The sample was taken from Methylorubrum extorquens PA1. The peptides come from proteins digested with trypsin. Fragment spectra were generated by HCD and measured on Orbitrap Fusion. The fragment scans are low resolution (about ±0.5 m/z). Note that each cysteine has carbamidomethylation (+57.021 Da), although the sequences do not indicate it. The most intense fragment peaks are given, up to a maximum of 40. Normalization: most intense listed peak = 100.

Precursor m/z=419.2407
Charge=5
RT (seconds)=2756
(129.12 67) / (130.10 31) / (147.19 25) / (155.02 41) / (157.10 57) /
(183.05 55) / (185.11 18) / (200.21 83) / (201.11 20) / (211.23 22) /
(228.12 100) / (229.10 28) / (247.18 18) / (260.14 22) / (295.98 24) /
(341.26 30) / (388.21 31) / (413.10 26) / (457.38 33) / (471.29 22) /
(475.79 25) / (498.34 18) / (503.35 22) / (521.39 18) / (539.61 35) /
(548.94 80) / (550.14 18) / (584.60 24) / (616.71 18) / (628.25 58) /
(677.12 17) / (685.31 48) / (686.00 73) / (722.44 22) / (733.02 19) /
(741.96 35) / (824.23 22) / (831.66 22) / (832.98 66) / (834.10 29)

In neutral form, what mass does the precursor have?
2091.167 Da, i.e. (m/z − 1.00728) × 5.

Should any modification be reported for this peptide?
Modifications to report: none.

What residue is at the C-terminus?
Residue: lysine (K).

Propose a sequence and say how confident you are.
LNLPTALDSAHQSKLDKLK, probability 0.99

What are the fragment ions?
y(1)-H2O 129.12, y(1) 147.19, a(2) 200.21, b(2) 228.12, y(2) 260.14, b(3) 341.26, y(3) 388.21, y(12)+++ 457.38, y(4) 503.35, b(5)-H2O 521.39, y(9)++ 548.94, y(10)++ 584.60, y(11)++ 628.25, y(12)++ 685.31, y(13)-H2O++ 733.02, y(13)++ 741.96, y(7) 831.66

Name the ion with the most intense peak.
The peak at m/z 228.12 is b(2): the first 2 residues (LN), charge 1+.

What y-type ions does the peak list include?
y1, y2, y3, y4, y7, y9, y10, y11, y12 and y13.